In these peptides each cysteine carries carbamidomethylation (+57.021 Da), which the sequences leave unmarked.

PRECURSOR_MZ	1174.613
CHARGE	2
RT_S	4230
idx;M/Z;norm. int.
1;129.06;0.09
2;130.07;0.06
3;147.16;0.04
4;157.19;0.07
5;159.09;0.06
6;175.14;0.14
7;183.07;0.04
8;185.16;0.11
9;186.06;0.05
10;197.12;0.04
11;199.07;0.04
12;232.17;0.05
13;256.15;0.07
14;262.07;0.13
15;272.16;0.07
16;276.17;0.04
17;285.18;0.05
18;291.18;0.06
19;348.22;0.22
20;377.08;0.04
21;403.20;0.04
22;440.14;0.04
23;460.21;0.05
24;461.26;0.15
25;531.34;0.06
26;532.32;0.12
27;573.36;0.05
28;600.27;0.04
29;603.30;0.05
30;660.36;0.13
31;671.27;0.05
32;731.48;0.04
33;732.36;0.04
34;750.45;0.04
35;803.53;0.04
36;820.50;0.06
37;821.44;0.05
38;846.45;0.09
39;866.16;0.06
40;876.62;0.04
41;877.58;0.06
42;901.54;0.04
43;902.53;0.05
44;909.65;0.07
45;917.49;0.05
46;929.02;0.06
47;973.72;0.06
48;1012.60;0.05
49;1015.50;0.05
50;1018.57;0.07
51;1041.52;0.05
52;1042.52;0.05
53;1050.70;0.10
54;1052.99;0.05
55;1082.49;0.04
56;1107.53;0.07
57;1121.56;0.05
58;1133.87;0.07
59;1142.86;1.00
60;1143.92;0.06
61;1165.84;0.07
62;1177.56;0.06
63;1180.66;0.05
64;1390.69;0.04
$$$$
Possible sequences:
* ALAM(ox)GASAVGIGRPYAWGAALGGSK [firm]
PTMs: oxidation on M4; Elemental formula: C104H166N30O30S; Intensity explained: 36%; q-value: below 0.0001; Neutral mass: 2347.211 Da; Order taken from the database: A1-L2, A8-I11, P14-Y15, G23-S24
Fragment assignments:
147.16 → y1
291.18 → y3
348.22 → y4
461.26 → y5
532.32 → y6
603.30 → y7
660.36 → y8
846.45 → y9
917.49 → y10
1177.56 → y12
1390.69 → y14
866.16 → y18++
973.72 → y21++
185.16 → b2
256.15 → b3
403.20 → b4
460.21 → b5
531.34 → b6
1015.50 → b12
129.06 → y1-H2O
600.27 → b7-H2O
671.27 → b8-H2O
157.19 → a2
159.09 → W immonium

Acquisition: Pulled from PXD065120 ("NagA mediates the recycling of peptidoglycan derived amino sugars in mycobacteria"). The sample was obtained from Mycolicibacterium smegmatis. Experimental condition: material: whole cells; medium: Middlebrook 7H9; time: mid-exponential phase (OD600 0.8); genotype: nagA deletion mutant. Cleavage enzyme: trypsin. The experiment used Orbitrap Fusion as its mass spectrometer. MS2 resolution: low (0.5 m/z tolerance).